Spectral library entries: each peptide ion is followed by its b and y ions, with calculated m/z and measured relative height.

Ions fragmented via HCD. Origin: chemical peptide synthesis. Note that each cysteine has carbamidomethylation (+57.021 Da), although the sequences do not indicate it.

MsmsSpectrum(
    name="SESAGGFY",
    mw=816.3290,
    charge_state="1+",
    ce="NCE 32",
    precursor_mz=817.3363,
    mz=[182.081,217.082,304.114,329.150,386.171,432.173,443.193,489.194,636.262],
    intensity=[65.4,100.0,74.1,90.1,21.0,13.6,27.1,48.1,19.8],
    annotation=["y1","b2","b3","y2","y3","b5","y4","b6","b7"]
)

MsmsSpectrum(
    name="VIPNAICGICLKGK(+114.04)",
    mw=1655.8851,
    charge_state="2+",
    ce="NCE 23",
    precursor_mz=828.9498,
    mz=[213.160,261.156,318.177,446.272,495.293,608.377,719.387,722.874,779.416,889.492,1049.523,1162.607,1233.644,1444.740],
    intensity=[2.0,1.0,1.0,1.0,2.0,2.0,3.0,100.0,2.0,2.0,6.0,3.0,1.0,5.0],
    annotation=["b2","y1","y2","y3","b5","b6","y5","y12(2+)","y13(2+)","y7","y8","y9","y10","y12"]
)

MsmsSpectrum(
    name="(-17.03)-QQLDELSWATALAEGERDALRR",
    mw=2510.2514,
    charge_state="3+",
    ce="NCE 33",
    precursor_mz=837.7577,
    mz=[175.119,240.098,258.174,315.688,331.220,353.182,393.738,468.209,486.770,515.341,551.292,586.810,597.251,630.368,643.352,678.871,710.336,729.395,764.913,786.469,797.368,857.953,901.469,958.011,972.533,1022.532,1080.046,1136.588],
    intensity=[72.0,75.0,18.0,2.0,2.0,46.0,6.0,75.0,15.0,12.0,2.0,10.0,38.0,4.0,10.0,13.0,8.0,27.0,46.0,2.0,6.0,49.0,100.0,30.0,2.0,13.0,16.0,3.0],
    annotation=["y1","b2","y4(2+)","y5(2+)","y2","b3","y6(2+)","b4","y8(2+)","y4","y9(2+)","y10(2+)","b5","y5","y11(2+)","y12(2+)","b6","y13(2+)","y14(2+)","y6","b7","y15(2+)","y16(2+)","y17(2+)","y8","y18(2+)","y19(2+)","y20(2+)"]
)

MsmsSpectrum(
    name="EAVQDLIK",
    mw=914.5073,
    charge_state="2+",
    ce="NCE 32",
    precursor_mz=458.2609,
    mz=[147.113,201.087,260.197,308.687,358.221,373.281,488.308,616.366,715.435,786.472],
    intensity=[61.0,24.0,33.0,3.0,8.0,22.0,65.0,100.0,49.0,8.0],
    annotation=["y1","b2","y2","y5(2+)","y6(2+)","y3","y4","y5","y6","y7"]
)